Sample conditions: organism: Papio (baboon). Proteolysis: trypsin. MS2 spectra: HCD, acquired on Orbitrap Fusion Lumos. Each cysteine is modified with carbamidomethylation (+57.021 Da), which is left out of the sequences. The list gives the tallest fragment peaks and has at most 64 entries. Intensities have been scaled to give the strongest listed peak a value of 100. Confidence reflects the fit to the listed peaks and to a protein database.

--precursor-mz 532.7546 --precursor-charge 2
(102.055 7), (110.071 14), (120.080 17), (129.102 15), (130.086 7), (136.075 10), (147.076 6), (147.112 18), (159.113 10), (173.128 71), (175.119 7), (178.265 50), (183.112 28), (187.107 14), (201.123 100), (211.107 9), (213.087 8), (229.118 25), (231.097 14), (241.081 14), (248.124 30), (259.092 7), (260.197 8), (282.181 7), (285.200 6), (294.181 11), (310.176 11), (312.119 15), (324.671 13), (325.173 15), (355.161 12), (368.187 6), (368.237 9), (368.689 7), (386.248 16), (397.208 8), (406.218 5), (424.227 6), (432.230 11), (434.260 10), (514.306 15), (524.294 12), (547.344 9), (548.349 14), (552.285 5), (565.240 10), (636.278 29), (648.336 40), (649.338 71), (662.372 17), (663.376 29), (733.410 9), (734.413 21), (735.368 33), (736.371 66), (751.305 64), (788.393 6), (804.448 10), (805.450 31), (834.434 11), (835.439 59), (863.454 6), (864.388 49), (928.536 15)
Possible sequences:
#1 SLLDACE[+14.0157]SR - 0.85
#2 none of these - 0.15
Molecular formula: C42H73N13O17S
Backbone bonds with an ion: 5 of 8
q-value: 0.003
Protein match: Spectrin beta chain (SPTBN1, A0A2I3M122)
Residues: 1897-1905
Precursor neutral mass: 1063.495 Da
Fragment annotation: 173.128 [a2], 175.119 [y1], 183.112 [b2-H2O], 201.123 [b2], 565.240 [y4], 636.278 [y5], 751.305 [y6], 864.388 [y7]